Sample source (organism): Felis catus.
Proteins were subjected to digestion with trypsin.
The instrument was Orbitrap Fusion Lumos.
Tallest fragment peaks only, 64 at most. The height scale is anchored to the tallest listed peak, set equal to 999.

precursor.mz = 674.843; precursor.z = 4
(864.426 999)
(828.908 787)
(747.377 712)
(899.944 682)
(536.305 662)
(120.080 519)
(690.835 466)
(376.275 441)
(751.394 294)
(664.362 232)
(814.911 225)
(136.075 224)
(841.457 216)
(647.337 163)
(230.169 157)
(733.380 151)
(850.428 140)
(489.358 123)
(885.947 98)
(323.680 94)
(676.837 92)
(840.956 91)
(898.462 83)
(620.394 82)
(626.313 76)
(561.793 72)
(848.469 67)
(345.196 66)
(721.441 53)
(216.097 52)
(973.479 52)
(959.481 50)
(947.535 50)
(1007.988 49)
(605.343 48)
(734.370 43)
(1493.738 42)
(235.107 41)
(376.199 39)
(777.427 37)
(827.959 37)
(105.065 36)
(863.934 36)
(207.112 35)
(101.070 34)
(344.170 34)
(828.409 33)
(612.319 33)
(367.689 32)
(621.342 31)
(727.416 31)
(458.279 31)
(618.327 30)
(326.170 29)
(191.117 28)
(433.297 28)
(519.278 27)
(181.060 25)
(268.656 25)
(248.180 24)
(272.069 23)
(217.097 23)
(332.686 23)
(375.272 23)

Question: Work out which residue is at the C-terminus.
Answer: The residue is lysine (K).

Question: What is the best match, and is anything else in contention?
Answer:
1. (+229.16)-DLYMVRDEELYAAFSQC(+57.02)K(+229.16) (prob. 99%)

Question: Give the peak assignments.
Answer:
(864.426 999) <b12^2>
(828.908 787) <b11^2>
(747.377 712) <b10^2>
(899.944 682) <b13^2>
(536.305 662) <y2>
(120.080 519) <Imm-F>
(690.835 466) <b9^2>
(376.275 441) <y1>
(751.394 294) <y4>
(664.362 232) <y3>
(814.911 225) <n/a>
(136.075 224) <Imm-Y>
(841.457 216) <n/a>
(647.337 163) <y3-NH3>
(230.169 157) <intact tag>
(733.380 151) <y4-H2O>
(850.428 140) <n/a>
(489.358 123) <n/a>
(885.947 98) <n/a>
(323.680 94) <n/a>
(676.837 92) <n/a>
(840.956 91) <n/a>
(898.462 83) <y5>
(620.394 82) <n/a>
(626.313 76) <b8^2>
(561.793 72) <b7^2>
(848.469 67) <n/a>
(345.196 66) <b1>
(721.441 53) <n/a>
(216.097 52) <int(SQ)>
(973.479 52) <b14^2>
(959.481 50) <n/a>
(947.535 50) <n/a>
(1007.988 49) <b15-H2O^2>
(605.343 48) <n/a>
(734.370 43) <b4-H2O>
(1493.738 42) <b10>
(235.107 41) <int(YA)>
(376.199 39) <y4^2>
(777.427 37) <n/a>
(827.959 37) <n/a>
(105.065 36) <n/a>
(863.934 36) <n/a>
(207.112 35) <int(YA-CO)>
(101.070 34) <Imm-Q>
(344.170 34) <n/a>
(828.409 33) <n/a>
(612.319 33) <n/a>
(367.689 32) <y4-NH3^2>
(621.342 31) <b3>
(727.416 31) <n/a>
(458.279 31) <b2>
(618.327 30) <n/a>
(326.170 29) <n/a>
(191.117 28) <n/a>
(433.297 28) <n/a>
(519.278 27) <y2-NH3>
(181.060 25) <n/a>
(268.656 25) <y2^2>
(248.180 24) <n/a>
(272.069 23) <n/a>
(217.097 23) <n/a>
(332.686 23) <y3^2>
(375.272 23) <n/a>

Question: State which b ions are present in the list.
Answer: b1, b2, b3, b7, b8, b9, b10, b11, b12, b13 and b14.